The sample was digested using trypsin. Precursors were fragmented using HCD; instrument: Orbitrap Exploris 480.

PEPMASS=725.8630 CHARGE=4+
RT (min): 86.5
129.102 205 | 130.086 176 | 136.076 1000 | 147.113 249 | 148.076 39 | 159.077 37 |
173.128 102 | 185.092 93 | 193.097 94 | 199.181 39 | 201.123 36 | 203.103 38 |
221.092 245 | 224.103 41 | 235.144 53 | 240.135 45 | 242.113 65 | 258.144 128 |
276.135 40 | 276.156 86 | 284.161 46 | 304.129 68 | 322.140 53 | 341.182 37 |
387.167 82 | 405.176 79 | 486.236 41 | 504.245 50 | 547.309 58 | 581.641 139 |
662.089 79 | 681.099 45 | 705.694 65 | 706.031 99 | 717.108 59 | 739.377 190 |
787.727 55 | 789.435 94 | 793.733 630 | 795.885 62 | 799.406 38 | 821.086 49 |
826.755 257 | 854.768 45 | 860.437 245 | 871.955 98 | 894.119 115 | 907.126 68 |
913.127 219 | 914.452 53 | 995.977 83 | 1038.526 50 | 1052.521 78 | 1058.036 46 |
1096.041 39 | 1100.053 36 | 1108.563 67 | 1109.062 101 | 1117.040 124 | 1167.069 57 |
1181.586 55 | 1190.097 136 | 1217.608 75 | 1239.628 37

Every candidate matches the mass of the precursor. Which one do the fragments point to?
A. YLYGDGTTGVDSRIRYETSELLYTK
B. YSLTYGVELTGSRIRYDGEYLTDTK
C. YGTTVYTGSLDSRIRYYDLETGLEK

YGTTVYTGSLDSRIRYYDLETGLEK, labeled C. Per candidate, the matched b and y ions number 3 for A, 4 for B and 19 for C.

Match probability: 0.99
Annotated peaks: 136.076 is Imm-Y, 793.733 is y20+++, 826.755 is y21+++, 147.113 is y1+, 860.437 is y22+++, 221.092 is b2+, 913.127 is y24+++, 129.102 is y1-H2O+, 739.377 is y19+++, 130.086 is y1-NH3+, 581.641 is y14+++, 1190.097 is y20++, 258.144 is y2-H2O+, 894.119 is y23+++, 173.128 is int TV-CO, 1109.062 is y19++ isotope, 706.031 is y18+++ isotope, 871.955 is y14++, 789.435 is y7+, 193.097 is a2+, 185.092 is int TT-H2O, 276.156 is y2+, 405.176 is b4-H2O+, 304.129 is b3-H2O+, 1108.563 is y19++, 705.694 is y18+++, 547.309 is y5+, 1181.586 is y20-NH3++, 322.140 is b3+, 504.245 is b5-H2O+, 1058.036 is y18++, 203.103 is int TT, 1239.628 is y21++, 159.077 is int GT, 201.123 is int TV, 1100.053 is y19-NH3++